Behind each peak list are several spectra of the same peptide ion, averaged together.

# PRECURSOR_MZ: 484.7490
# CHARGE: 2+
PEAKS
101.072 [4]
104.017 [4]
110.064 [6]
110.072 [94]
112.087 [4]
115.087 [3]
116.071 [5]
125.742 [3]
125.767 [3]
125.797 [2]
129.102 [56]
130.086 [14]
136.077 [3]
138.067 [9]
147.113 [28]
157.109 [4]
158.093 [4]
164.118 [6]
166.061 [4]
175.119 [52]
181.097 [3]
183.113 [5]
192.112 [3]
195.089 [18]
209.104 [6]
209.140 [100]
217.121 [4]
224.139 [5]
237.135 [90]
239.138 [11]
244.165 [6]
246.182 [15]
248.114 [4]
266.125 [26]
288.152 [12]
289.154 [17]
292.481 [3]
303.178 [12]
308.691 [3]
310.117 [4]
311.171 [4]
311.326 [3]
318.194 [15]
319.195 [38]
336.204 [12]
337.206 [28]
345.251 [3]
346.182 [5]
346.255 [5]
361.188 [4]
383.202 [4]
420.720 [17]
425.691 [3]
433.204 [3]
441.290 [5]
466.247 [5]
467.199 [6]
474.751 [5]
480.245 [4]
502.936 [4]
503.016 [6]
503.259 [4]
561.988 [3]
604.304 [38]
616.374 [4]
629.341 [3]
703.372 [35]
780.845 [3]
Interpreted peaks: 175.119 -> y1 | 303.178 -> y2 | 503.259 -> y4 | 604.304 -> y5 | 703.372 -> y6 | 420.720 -> y7 2+ | 266.125 -> b3 | 466.247 -> b5 | 157.109 -> y1-H2O | 158.093 -> y1-NH3 | 248.114 -> b3-H2O | 101.072 -> a2 | 110.072 -> imm. H | 112.087 -> imm. R-NH3
Top hit: AGHVTAEQR
P(correct): 0.99
Modifications: none
Organism: Escherichia coli

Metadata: The sample was prepared from Escherichia coli. Fragmentation was done with HCD.